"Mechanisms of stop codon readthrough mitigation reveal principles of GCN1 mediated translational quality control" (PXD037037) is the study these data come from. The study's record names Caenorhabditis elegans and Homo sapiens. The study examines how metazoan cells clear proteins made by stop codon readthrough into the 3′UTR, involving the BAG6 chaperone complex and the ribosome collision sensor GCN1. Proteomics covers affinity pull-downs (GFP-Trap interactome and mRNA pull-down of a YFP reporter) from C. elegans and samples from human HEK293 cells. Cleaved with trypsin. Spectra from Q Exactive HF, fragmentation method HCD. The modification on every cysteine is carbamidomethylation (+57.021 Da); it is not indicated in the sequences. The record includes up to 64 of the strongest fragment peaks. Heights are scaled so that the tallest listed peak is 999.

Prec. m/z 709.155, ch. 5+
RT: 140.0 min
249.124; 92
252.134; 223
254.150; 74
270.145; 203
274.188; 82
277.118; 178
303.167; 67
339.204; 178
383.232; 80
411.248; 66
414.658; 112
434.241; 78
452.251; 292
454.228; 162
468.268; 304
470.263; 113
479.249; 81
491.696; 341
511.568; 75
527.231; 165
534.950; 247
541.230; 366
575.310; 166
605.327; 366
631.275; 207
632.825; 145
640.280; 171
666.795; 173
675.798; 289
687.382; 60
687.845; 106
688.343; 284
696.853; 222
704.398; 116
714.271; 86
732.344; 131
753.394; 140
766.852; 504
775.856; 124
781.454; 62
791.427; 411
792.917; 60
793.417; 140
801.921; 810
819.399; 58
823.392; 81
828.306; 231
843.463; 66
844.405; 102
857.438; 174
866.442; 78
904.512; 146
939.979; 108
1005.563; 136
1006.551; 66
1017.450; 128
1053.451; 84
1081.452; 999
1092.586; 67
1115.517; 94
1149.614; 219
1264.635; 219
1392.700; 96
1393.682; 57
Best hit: (ac)-M(ox)HSYHNPGVPTALSIFEPLQDGSTISVHGHVR
Match confidence: firm
Also possible: none
Formula: C156H237N45O48S; Theoretical neutral mass: 3540.7208 Da; Share of listed intensity explained: 90%; Backbone bonds with an ion: 24 of 31; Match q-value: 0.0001; Protein: Galectin (lec-10, G5EBV4); Residues: 1-32; Observed mass: 3540.739 Da; Stretches of unproven order: M1-H5, P7-G8, P10-T11, V31-R32
Peak annotations: {"internal FE-CO": 249.124, "internal PTA-H2O": 252.134, "internal PGV": 254.150, "internal PTA": 270.145, "y2": 274.188, "internal FE": 277.118, "y5 2+": 303.167, "internal PLQ": 339.204, "internal PTAL": 383.232, "y3": 411.248, "b6 2+": 414.658, "internal PGVPT": 452.251, "internal PLQD": 454.228, "y4": 468.268, "internal PTALS": 470.263, "b8 2+": 491.696, "y15 3+": 534.950, "b9 2+": 541.230, "y11 2+": 575.310, "y5": 605.327, "b11-H2O 2+": 631.275, "y12 2+": 632.825, "b11 2+": 640.280, "b12-H2O 2+": 666.795, "b12 2+": 675.798, "y13-H2O 2+": 687.845, "y13-NH3 2+": 688.343, "y13 2+": 696.853, "y6": 704.398, "b5": 714.271, "b13 2+": 732.344, "y14 2+": 753.394, "b14-H2O 2+": 766.852, "b14 2+": 775.856, "y7": 791.427, "y15-H2O 2+": 792.917, "y15 2+": 801.921, "b15-H2O 2+": 823.392, "b6": 828.306, "y16-H2O 2+": 857.438, "y16 2+": 866.442, "y8": 904.512, "y17 2+": 939.979, "y9": 1005.563, "b9-CH4SO": 1017.450, "a9": 1053.451, "b9": 1081.452, "y10": 1092.586, "y11": 1149.614, "y12": 1264.635, "y13": 1392.700}